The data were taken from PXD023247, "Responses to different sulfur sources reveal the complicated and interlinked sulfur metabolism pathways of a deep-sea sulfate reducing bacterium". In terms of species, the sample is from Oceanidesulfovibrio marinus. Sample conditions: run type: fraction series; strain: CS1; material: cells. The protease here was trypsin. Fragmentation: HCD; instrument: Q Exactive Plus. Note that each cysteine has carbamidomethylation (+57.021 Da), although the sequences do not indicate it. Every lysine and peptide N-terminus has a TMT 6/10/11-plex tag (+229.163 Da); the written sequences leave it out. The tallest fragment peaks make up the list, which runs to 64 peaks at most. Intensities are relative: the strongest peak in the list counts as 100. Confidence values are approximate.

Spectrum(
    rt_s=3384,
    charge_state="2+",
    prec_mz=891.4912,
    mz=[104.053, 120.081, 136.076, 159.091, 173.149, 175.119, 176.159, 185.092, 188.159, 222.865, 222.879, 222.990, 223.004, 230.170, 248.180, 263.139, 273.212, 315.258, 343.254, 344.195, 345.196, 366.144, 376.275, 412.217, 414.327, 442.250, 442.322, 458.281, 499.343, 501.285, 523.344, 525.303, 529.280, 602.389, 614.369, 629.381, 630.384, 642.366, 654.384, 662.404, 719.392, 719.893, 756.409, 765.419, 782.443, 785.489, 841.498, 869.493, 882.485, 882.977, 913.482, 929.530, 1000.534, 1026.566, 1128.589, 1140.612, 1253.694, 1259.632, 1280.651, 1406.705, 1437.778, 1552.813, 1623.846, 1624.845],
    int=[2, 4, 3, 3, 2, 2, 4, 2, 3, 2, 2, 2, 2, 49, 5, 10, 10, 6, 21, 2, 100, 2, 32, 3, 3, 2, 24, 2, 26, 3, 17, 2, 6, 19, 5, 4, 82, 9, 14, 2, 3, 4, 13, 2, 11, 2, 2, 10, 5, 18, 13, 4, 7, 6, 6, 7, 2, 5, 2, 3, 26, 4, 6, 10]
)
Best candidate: DPSLNLMQMFK [99%]
Molecular formula: C74[13C]8H134N16[15N]2O21S2; Theoretical neutral mass: 1780.9621 Da; Precursor error: +3.2 ppm; Matched intensity: 59%; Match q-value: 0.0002; Neutral mass: 1780.968 Da; Residues the ladder does not order: none
Ion assignments:
376.275  y1
523.344  y2
654.384  y3
782.443  y4
913.482  y5
1026.566  y6
1140.612  y7
1253.694  y8
1437.778  y10
719.392  y10++
345.196  b1
442.250  b2
529.280  b3
642.366  b4
756.409  b5
869.493  b6
1000.534  b7
1128.589  b8
1259.632  b9
1406.705  b10
765.419  y4-NH3
501.285  a3
614.369  a4
841.498  a6
882.485  precursor-H2O++
882.977  precursor-NH3++
185.092  internal PS
412.217  internal PSLN
525.303  internal PSLNL
104.053  M immonium
120.081  F immonium
230.170  tag ion
719.893  y10++ M+1